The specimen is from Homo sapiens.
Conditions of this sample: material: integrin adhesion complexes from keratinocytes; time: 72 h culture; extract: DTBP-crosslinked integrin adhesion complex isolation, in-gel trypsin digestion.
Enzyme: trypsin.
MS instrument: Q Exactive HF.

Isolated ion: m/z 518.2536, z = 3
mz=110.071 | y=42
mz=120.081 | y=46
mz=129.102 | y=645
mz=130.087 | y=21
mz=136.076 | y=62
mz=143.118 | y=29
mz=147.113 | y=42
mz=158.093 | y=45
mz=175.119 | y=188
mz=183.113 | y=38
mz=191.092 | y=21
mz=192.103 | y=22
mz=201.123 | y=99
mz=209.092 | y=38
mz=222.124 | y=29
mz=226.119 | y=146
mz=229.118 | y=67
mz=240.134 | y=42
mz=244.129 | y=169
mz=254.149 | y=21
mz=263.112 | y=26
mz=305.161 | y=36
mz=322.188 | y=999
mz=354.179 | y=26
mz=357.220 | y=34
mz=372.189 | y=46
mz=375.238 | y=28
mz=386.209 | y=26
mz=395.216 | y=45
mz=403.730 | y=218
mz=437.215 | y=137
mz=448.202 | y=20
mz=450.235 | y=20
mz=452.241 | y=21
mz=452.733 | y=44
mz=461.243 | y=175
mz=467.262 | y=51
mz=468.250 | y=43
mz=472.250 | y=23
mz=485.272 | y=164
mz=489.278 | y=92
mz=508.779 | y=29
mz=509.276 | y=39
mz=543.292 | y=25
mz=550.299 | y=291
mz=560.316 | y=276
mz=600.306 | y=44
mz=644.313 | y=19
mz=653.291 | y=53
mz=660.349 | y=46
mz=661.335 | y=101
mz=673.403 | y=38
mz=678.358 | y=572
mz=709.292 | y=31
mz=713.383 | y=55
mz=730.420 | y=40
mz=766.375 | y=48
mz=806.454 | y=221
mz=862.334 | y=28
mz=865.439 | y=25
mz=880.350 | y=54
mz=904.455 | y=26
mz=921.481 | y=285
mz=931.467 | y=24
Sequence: [+42.0106]-THQGENNGLANSIR
Confidence: highly likely
Elemental formula: C62H101N23O24
Theoretical neutral mass: 1551.7390 Da
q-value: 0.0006
Fragment assignments: 560.316 y5 | 175.119 y1 | 489.278 y4 | 880.350 b8 | 158.093 y1-NH3 | 110.071 imm H | 730.420 y7 | 673.403 y6 | 357.220 y3-H2O | 709.292 b6 | 862.334 b8-H2O | 375.238 y3 | 263.112 b2-H2O | 543.292 y5-NH3 | 472.250 y4-NH3